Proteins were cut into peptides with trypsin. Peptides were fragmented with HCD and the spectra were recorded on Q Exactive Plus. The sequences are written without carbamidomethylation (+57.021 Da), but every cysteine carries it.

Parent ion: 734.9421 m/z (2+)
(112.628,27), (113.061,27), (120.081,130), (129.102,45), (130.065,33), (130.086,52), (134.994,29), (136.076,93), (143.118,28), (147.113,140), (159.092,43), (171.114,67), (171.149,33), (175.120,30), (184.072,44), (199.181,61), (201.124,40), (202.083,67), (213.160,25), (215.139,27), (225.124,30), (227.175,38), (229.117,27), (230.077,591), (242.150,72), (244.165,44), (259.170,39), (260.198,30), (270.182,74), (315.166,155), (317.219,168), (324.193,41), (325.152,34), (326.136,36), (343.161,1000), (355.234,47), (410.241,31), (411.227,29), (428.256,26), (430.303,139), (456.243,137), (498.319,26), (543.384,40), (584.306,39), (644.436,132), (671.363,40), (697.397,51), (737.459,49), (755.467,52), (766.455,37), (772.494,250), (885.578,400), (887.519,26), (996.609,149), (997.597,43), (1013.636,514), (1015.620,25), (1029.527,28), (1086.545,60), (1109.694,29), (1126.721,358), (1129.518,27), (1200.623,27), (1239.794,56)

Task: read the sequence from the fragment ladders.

The precursor at m/z 734.9421, charge 2+, has a neutral mass of 1467.870 Da.

y ions read from the C-terminal end; the starting point is water plus a proton (19.018):
y1 147.113: +128.095 = K
y2 260.198: +113.085 = L/I
y3 317.219: +57.021 = G
y4 430.303: +113.084 = L/I
y5 543.384: +113.081 = L/I
y6 644.436: +101.052 = T
y7 772.494: +128.058 = Q
y8 885.578: +113.084 = L/I
y9 1013.636: +128.058 = Q
y10 1126.721: +113.085 = L/I
y11 1239.794: +113.073 = L/I
What is left from the last y ion to MH+: 229.08 = a gap, perhaps D + N

With a proton (1.007) as the starting point, the b ladder from the N-terminus reads:
b2 230.077: +229.070 = a gap, perhaps D + N
b3 343.161: +113.084 = L/I
b4 456.243: +113.082 = L/I
b5 584.306: +128.063 = Q

From these steps alone: [229.070]LLQLQTLLGLK. I and L are not distinguished.

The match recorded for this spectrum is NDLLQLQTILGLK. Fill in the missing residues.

ND weighs 229.070, for the gap of 229.070.
Total: 1467.866 Da calculated, 1467.870 Da from the precursor.

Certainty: confident, 99%
Matched peaks: {"129.102": "y1-H2O", "130.086": "y1-NH3", "143.118": "internal LG-CO", "147.113": "y1", "171.114": "internal LG", "199.181": "internal LL-CO", "201.124": "internal DL-CO", "202.083": "a2", "215.139": "internal TI", "227.175": "internal LL", "229.117": "internal DL", "230.077": "b2", "242.150": "internal LQ", "260.198": "y2", "315.166": "a3", "317.219": "y3", "325.152": "b3-H2O", "326.136": "b3-NH3", "343.161": "b3", "355.234": "internal LLQ", "430.303": "y4", "456.243": "b4", "498.319": "y9-H2O^2", "543.384": "y5", "584.306": "b5", "644.436": "y6", "755.467": "y7-NH3", "772.494": "y7", "885.578": "y8", "996.609": "y9-NH3", "1013.636": "y9", "1109.694": "y10-NH3", "1126.721": "y10", "1239.794": "y11"}